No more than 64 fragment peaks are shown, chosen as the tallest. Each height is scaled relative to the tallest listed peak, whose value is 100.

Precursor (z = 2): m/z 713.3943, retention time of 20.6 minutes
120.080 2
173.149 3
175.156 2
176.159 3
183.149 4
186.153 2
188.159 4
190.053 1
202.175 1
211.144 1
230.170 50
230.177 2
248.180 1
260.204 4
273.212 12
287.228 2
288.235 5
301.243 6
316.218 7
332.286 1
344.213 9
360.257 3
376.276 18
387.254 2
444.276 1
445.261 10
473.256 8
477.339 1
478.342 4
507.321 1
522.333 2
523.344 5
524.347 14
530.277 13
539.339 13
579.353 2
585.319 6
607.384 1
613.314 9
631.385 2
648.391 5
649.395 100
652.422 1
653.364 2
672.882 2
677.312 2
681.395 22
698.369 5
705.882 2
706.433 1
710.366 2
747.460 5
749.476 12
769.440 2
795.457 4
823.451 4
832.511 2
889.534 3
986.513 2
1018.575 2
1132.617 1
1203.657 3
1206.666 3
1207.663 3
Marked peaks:
tag ion 230.170
a1 316.218
b1 344.213
y1 376.276
a2 445.261
b2 473.256
b3 530.277
y2 539.339
b4-CH4SO 613.314
y3 652.422
b4 677.312
precursor-CH4SO²⁺ 681.395
b5-CH4SO 710.366
y4 749.476
b6-CH4SO 823.451
y5-CH4SO 832.511
y6-CH4SO 889.534
b7-CH4SO 986.513
y7-CH4SO 1018.575
Proposed sequence: [TMT6plex]-NEGM[Oxidation]PIYK[TMT6plex] (0.99)
Modified residues: a TMT 6/10/11-plex tag on the N-terminus, oxidation on M4 and a TMT 6/10/11-plex tag on K8; Monoisotopic mass: 1424.7739 Da; Precursor error: +0.1 ppm; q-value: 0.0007; Protein match: DnaJ (Hsp40) homolog, subfamily A, member 4 (Dnaja4, Q4QR73); Species: Rattus norvegicus; Observed mass: 1424.774 Da

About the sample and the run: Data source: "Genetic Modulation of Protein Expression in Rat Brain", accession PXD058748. Source species: Rattus norvegicus. Sample details: material: whole brain. Digestion: trypsin. Spectra were acquired by HCD fragmentation; the instrument was Orbitrap Fusion.